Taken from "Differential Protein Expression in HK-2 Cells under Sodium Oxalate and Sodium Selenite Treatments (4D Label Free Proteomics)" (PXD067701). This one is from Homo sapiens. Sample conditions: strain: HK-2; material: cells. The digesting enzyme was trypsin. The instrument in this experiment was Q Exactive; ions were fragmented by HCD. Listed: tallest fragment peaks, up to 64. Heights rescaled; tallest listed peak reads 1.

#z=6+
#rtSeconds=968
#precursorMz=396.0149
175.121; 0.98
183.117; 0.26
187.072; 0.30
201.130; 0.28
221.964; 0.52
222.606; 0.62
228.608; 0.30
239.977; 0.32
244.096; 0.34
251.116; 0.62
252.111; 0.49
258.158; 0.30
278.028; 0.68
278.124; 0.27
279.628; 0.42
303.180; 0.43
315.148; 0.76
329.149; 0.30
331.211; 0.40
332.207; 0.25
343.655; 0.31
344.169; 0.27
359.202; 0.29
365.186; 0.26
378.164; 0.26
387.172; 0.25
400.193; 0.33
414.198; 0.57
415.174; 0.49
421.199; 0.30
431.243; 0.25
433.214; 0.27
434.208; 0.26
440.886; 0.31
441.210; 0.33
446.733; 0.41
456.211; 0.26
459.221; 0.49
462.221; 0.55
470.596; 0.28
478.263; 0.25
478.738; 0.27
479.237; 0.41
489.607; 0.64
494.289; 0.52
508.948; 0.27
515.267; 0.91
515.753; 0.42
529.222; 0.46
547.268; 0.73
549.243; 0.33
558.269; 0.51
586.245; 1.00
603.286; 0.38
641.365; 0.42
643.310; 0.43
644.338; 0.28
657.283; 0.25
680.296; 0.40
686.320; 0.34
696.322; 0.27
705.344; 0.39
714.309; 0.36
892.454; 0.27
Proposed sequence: GGHGYGGAGDASSGFHGGHFVHM[+15.9949]R - confident, 98%
Modifications: oxidation on M23 | Chemical formula: C101H139N35O31S | Calculated mass: 2370.0097 Da | Specificity: one end was not made by the enzyme | Stretches of unproven order: G1-H3, G4-G6, A11-S12, G17-H19, F20-V21, H22-M23
Peaks accounted for: y1 (175.121); internal-AGD (244.096); b3 (252.111); y2-CH4SO (258.158); b8^2+ (329.149); y9^3+ (365.186); y10^3+ (414.198); b10^2+ (415.174); y11^3+ (433.214); y3-H2O (441.210); y8-CH4SO^2+ (446.733); y3 (459.221); y12^3+ (462.221); y8^2+ (478.738); y4-CH4SO (494.289); y9-CH4SO^2+ (515.267); b6 (529.222); y9^2+ (547.268); b7 (586.245); b8 (657.283); y5 (705.344); b9 (714.309)